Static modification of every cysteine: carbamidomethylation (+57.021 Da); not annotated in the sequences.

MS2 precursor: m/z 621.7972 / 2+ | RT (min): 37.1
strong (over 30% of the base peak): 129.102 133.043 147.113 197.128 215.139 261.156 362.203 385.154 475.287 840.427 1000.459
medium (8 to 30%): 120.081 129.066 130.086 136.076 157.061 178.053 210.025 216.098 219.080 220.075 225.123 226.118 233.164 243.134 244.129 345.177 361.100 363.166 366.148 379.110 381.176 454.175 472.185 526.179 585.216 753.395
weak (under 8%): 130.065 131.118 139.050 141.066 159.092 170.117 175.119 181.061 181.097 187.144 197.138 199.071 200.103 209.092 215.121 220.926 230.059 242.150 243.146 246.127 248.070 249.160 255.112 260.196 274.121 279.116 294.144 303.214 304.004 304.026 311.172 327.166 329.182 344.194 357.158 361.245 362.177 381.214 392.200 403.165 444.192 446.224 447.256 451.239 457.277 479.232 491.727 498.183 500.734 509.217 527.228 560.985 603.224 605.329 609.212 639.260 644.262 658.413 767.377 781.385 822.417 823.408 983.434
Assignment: ELCSMFITNK
Chance of being right: 99%
Other candidates: none found
Precursor error: +1.1 ppm
Explained intensity: 71%
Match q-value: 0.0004
Protein: NACHT, LRR and PYD domains-containing protein 9 (NLRP9, Q7RTR0)
Position in protein: 621-630
Precursor neutral mass: 1241.580 Da
Stretches of unproven order: E1-L2, M5-F6
Peak assignments: {"215.139": "a2", "362.203": "y3", "133.043": "imm(C(cam))", "840.427": "y7", "129.102": "y1-H2O", "261.156": "y2", "475.287": "y4", "1000.459": "y8", "147.113": "y1", "385.154": "b3-H2O", "753.395": "y6", "225.123": "b2-H2O", "216.098": "int(TN)", "120.081": "imm(F)", "472.185": "b4-H2O", "379.110": "int(CSM)", "366.148": "int(SMF)", "526.179": "int(CSMF)", "130.086": "y1-NH3", "243.134": "b2", "345.177": "y3-NH3", "244.129": "y2-NH3", "361.100": "int(CSM-H2O)", "220.075": "int(CS-CO)", "219.080": "int(SM)", "248.070": "int(CS)", "344.194": "y3-H2O", "403.165": "b3", "491.727": "y8-H2O²⁺", "479.232": "int(SMFI)", "246.127": "int(LC-CO)", "230.059": "int(CS-H2O)", "279.116": "int(MF)", "822.417": "y7-H2O", "500.734": "y8²⁺", "243.146": "y2-H2O", "329.182": "int(ITN)", "274.121": "int(LC)", "311.172": "int(ITN-H2O)", "983.434": "y8-NH3", "823.408": "y7-NH3", "603.224": "b5-H2O", "457.277": "y4-H2O", "392.200": "int(MFI)", "605.329": "y5-NH3"}

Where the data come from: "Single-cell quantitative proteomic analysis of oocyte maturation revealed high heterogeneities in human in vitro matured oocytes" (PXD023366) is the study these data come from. The sample under study is from Homo sapiens. Single-cell label-free proteomics compared human oocytes at the germinal vesicle (immature) stage with metaphase II oocytes matured in vitro or in vivo, to describe protein changes during maturation and heterogeneity of in vitro matured oocytes. Several oocytes were often taken from the same donor. Sample conditions: material: oocyte (single cell); time: germinal vesicle stage; treatment: none (immature). Digestion of the proteins employed trypsin. Recorded with HCD fragmentation (instrument: Q Exactive HF).